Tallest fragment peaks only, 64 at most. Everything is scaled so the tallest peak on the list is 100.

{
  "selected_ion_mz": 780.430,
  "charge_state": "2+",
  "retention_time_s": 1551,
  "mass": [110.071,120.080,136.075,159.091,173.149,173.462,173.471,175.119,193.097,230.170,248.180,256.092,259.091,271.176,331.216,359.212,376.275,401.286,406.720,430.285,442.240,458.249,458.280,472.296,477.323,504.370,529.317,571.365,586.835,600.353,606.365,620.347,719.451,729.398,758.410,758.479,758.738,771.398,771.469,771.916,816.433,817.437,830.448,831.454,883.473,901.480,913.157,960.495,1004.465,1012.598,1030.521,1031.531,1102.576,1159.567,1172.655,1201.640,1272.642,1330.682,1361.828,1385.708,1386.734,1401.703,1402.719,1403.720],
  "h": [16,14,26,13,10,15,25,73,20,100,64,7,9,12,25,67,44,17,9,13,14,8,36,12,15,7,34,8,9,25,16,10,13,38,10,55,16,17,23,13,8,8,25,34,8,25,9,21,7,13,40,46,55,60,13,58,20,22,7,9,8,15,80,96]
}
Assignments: 175.119 = y1, 401.286 = y3, 831.454 = y7, 960.495 = y8, 1031.531 = y9, 1102.576 = y10, 1201.640 = y11, 359.212 = b1, 458.280 = b2, 529.317 = b3, 600.353 = b4, 729.398 = b5, 830.448 = b6, 901.480 = b7, 1030.521 = b8, 1159.567 = b9, 1272.642 = b10, 271.176 = y2-NH3, 883.473 = b7-H2O, 331.216 = a1, 430.285 = a2, 771.916 = prec-NH3 2+, 259.091 = int(EE), 230.170 = tag ion
Assignment: [TMT6plex]-EVAAETAEEILR (prob. 99%)
Modified residues: a TMT 6/10/11-plex tag on the N-terminus; Formula: C64[13C]4H115N16[15N]O24; Cleavages seen: 11 of 11; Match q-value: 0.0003; Order not fixed by the main ion series: none

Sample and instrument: Source species: Thermochaetoides thermophila. The digesting enzyme was trypsin. Spectra were recorded on Q Exactive Plus using HCD fragmentation.